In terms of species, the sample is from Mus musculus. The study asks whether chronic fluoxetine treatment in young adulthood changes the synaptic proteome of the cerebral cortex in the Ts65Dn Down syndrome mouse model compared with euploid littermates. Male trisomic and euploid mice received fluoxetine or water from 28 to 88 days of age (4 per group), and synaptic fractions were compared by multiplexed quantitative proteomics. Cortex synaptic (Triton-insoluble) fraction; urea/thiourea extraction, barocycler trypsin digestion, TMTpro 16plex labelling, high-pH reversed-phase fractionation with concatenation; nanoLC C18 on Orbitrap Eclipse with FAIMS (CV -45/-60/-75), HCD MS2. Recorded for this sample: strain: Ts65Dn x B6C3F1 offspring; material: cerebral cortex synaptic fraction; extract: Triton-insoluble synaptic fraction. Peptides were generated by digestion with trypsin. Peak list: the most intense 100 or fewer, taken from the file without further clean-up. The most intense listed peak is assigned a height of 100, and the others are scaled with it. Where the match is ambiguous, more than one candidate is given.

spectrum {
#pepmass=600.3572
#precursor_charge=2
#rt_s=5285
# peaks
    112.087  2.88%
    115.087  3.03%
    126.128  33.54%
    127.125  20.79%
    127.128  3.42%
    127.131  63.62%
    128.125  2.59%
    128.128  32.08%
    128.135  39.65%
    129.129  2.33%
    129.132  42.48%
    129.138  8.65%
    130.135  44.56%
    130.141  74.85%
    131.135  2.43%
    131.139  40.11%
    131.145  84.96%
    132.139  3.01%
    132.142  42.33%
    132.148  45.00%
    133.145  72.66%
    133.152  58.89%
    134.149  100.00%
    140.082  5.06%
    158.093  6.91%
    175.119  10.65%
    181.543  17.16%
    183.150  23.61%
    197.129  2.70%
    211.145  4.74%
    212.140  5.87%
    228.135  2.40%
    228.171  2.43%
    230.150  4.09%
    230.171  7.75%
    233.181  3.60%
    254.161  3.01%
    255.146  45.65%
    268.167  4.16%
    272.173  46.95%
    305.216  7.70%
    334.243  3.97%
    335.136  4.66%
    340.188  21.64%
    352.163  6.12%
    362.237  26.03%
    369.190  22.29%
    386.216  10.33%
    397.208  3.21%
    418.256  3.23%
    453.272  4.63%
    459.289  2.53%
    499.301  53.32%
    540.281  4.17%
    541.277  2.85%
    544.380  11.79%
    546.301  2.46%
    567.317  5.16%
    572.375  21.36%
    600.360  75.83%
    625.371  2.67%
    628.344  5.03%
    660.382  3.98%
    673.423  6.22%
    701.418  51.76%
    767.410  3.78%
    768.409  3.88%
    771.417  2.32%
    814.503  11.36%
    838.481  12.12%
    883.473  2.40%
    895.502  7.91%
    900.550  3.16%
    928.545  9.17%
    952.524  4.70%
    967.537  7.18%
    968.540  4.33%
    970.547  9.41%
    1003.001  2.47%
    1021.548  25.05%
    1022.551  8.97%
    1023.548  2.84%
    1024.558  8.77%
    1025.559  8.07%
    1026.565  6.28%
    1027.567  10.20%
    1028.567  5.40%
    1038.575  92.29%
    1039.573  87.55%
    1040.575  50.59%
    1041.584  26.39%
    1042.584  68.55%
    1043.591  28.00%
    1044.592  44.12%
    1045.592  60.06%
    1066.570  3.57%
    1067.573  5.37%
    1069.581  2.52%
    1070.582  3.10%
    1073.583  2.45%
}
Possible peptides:
1) (+304.21)-GPIEINPR [99%]
Monoisotopic mass: 1198.6995 Da | Error: +0.3 ppm | Explained intensity: 64% | Bonds covered: 7 of 7 | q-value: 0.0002 | Protein's organism: Mus musculus | Measured neutral mass: 1198.700 Da | Residues the ladder does not order: none
Fragment assignments: 112.087 = R-NH3 immonium | 126.128 = tag reporter | 127.125 = tag reporter | 127.128 = tag reporter | 127.131 = tag reporter | 128.125 = tag reporter | 128.128 = tag reporter | 128.135 = tag reporter | 129.129 = tag reporter | 129.132 = tag reporter | 129.138 = tag reporter | 130.135 = tag reporter | 130.141 = tag reporter | 131.135 = tag reporter | 131.139 = tag reporter | 131.145 = tag reporter | 132.139 = tag reporter | 132.142 = tag reporter | 132.148 = tag reporter | 133.145 = tag reporter | 133.152 = tag reporter | 134.149 = tag reporter | 158.093 = y(1)-NH3 | 175.119 = y(1) | 254.161 = y(2)-H2O | 255.146 = y(2)-NH3 | 272.173 = y(2) | 305.216 = whole tag | 334.243 = a(1) | 340.188 = internal PIE | 362.237 = b(1) | 369.190 = y(3)-NH3 | 386.216 = y(3) | 453.272 = internal PIEI | 459.289 = b(2) | 499.301 = y(4) | 544.380 = a(3) | 567.317 = internal PIEIN | 572.375 = b(3) | 600.360 = precursor^2 | 628.344 = y(5) | 673.423 = a(4) | 701.418 = b(4) | 814.503 = b(5) | 838.481 = y(7) | 900.550 = a(6) | 928.545 = b(6)